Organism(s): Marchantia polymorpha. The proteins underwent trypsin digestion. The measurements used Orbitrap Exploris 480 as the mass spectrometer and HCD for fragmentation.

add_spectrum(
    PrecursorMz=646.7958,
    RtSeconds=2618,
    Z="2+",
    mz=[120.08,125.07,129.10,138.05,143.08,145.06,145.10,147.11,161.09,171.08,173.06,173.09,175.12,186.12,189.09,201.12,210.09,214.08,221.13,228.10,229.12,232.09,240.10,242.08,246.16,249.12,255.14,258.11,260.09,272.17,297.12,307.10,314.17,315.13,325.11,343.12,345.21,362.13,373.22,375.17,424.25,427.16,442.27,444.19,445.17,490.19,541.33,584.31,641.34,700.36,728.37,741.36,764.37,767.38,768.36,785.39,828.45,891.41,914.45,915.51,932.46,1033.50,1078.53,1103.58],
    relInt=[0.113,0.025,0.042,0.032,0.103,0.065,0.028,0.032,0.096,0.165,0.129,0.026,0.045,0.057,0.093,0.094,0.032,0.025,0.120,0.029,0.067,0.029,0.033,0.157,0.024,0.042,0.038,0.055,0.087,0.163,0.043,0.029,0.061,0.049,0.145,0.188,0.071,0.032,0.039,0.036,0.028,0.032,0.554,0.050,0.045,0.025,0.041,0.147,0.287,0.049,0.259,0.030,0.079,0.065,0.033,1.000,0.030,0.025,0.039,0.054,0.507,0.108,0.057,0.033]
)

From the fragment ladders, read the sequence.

From precursor m/z 646.7958 and charge 2+, the neutral mass comes to 1291.577 Da.

With water plus a proton (19.018) as the starting point, the y ladder from the C-terminus reads:
y1 175.12: +156.10 = R
y2 272.17: +97.05 = P
y3 373.22: +101.05 = T
y5 584.31: +211.09 = a gap that may be N + P (this step gives no order)
y6 641.34: +57.03 = G
y7 728.37: +87.03 = S
y8 785.39: +57.02 = G
y9 932.46: +147.07 = F
y10 1033.50: +101.04 = T
Last y ion to MH+: 259.08 = a gap that may be M + Q (this step gives no order)

b series, N-terminal end first, starting from the mass of a proton (1.007):
b2 173.06: +172.05 = a gap that may be D + G (this step gives no order)
b3 260.09: +87.03 = S

From these steps alone: {172.05}STFGSG{211.09}TPR.

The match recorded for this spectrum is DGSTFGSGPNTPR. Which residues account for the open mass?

172.05 Da is DG, whose residues add up to 172.048.
211.09 Da is PN, whose residues add up to 211.096.
Its calculated mass is 1291.579 Da, and the precursor gives 1291.577.

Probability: 0.99
Identified fragments: {"120.08": "immonium F", "145.06": "a2", "161.09": "internal ST-CO", "171.08": "internal ST-H2O", "173.06": "b2", "175.12": "y1", "189.09": "internal ST", "221.13": "internal TF-CO", "232.09": "a3", "242.08": "b3-H2O", "249.12": "internal TF", "255.14": "y2-NH3", "260.09": "b3", "272.17": "y2", "343.12": "b4-H2O", "373.22": "y3", "490.19": "b5-H2O", "584.31": "y5", "641.34": "y6", "728.37": "y7", "767.38": "y8-H2O", "768.36": "y8-NH3", "785.39": "y8", "914.45": "y9-H2O", "932.46": "y9", "1033.50": "y10"}